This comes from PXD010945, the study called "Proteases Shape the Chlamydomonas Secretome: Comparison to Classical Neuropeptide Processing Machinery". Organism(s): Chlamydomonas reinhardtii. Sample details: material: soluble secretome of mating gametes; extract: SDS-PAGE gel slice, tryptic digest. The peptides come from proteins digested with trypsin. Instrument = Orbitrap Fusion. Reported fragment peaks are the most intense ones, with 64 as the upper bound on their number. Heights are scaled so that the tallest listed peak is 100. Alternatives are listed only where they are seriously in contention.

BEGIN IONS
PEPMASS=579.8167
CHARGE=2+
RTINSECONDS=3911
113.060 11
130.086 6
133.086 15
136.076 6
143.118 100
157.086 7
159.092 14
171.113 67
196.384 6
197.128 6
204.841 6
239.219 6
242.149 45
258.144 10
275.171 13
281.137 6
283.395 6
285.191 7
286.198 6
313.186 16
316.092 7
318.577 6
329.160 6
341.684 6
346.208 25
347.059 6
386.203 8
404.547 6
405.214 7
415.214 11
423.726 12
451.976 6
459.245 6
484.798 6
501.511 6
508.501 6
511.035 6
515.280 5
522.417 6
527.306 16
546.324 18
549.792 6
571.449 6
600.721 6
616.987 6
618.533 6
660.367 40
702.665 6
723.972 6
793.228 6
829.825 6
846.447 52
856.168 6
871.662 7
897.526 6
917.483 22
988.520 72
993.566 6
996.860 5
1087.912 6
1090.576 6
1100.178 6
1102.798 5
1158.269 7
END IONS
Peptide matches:
1. AVAAWNSLAQK (confidence 99%)
Mods: none; Monoisotopic mass: 1157.6193 Da; Precursor mass error: -0.4 ppm; Cleavages seen: 7 of 10; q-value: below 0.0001; Order not shown by the fragments: A1-V2, S7-L8, Q10-K11
Ion assignments: 130.09 -> y1-NH3; 143.12 -> a2; 159.09 -> W immonium; 171.11 -> b2; 242.15 -> b3; 258.14 -> y2-NH3; 275.17 -> y2; 285.19 -> a4; 313.19 -> b4; 329.16 -> internal AAW; 346.21 -> y3; 386.20 -> internal NSLA; 415.21 -> y7-NH3²⁺; 423.73 -> y7²⁺; 459.25 -> y8²⁺; 546.32 -> y5; 660.37 -> y6; 846.45 -> y7; 917.48 -> y8; 988.52 -> y9